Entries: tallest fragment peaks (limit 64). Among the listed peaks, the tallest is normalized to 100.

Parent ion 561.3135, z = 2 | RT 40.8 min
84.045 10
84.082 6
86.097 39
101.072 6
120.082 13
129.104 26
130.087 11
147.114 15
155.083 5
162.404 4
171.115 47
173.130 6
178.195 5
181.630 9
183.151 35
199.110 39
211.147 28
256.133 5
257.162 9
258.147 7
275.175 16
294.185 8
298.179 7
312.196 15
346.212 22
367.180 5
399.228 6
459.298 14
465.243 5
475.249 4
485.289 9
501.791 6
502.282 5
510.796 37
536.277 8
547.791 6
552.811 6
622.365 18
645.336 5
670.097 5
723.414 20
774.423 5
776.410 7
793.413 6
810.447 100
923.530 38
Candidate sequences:
1. TPLSTYIAQK - 50%
2. TPLSTYLAQK - 50%
Neutral mass: 1120.612 Da
Labelled peaks, taking the likeliest candidate:
immonium Q-NH3: 84.045
immonium K-NH3: 84.082
immonium L/I: 86.097
immonium Q: 101.072
y1-H2O: 129.104
y1-NH3: 130.087
y1: 147.114
a2: 171.115
internal PL-CO: 183.151
b2: 199.110
internal PL: 211.147
y2-H2O: 257.162
y2-NH3: 258.147
y2: 275.175
b3-H2O: 294.185
internal PLS: 298.179
b3: 312.196
y3: 346.212
b4: 399.228
y4: 459.298
internal LSTY: 465.243
y9-H2O(2+): 501.791
y9-NH3(2+): 502.282
y9(2+): 510.796
prec-NH3(2+): 552.811
y5: 622.365
b6-H2O: 645.336
y6: 723.414
y7-NH3: 793.413
y7: 810.447
y8: 923.530

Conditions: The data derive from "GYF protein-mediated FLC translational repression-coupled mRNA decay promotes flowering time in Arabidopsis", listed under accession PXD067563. The sample originates from Arabidopsis thaliana. The protease used was trypsin. Instrument and fragmentation method: Orbitrap Eclipse, HCD.